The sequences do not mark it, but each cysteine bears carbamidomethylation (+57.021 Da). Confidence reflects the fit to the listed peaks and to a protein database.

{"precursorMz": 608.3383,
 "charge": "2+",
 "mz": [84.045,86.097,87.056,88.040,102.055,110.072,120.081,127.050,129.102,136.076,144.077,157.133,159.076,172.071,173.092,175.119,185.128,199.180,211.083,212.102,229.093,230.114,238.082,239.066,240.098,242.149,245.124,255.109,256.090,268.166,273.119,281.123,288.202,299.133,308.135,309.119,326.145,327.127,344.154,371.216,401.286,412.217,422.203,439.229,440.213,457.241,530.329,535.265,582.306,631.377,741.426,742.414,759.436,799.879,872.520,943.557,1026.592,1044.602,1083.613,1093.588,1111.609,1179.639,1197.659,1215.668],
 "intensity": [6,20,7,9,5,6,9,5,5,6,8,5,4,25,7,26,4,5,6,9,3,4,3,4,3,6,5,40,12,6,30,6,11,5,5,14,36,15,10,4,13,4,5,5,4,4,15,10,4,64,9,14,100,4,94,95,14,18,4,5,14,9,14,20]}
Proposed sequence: NGTALQTELIR, secure
PTMs: none | Calculated monoisotopic mass: 1214.6619 Da | Bonds covered: 9 of 10 | Observed mass: 1214.662 Da
Peak labels: {"y1": 175.12, "y2": 288.20, "y3": 401.29, "y4": 530.33, "y5": 631.38, "y6": 759.44, "y7": 872.52, "y8": 943.56, "y9": 1044.60, "b2": 172.07, "b3": 273.12, "b4": 344.15, "b5": 457.24, "y6-H2O": 741.43, "y6-NH3": 742.41, "y6-H2O²⁺": 371.22, "y9-H2O": 1026.59, "y10-H2O": 1083.61, "b3-H2O": 255.11, "b3-NH3": 256.09, "b4-H2O": 326.15, "b4-NH3": 327.13, "b5-H2O": 439.23, "b5-NH3": 440.21, "a1": 87.06, "a2": 144.08, "a3": 245.12, "precursor": 1215.67, "internal-AL-CO": 157.13, "internal-GT": 159.08, "internal-TA": 173.09, "internal-AL": 185.13, "internal-QT-H2O": 212.10, "internal-QT": 230.11, "internal-LQ": 242.15, "immonium E-H2O": 84.05, "immonium L/I": 86.10, "immonium E": 102.06}

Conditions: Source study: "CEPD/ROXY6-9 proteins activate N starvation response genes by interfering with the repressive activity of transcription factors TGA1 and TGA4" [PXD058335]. Sample from Arabidopsis thaliana. Sample conditions: strain: Col-0; material: root; treatment: biotin 150 µM, 1 h; extract: streptavidin pull-down of biotinylated proteins. enzyme=trypsin. Instrument = Q Exactive HF. Fragment peaks have been charge-reduced to 1+ wherever their charge could be determined.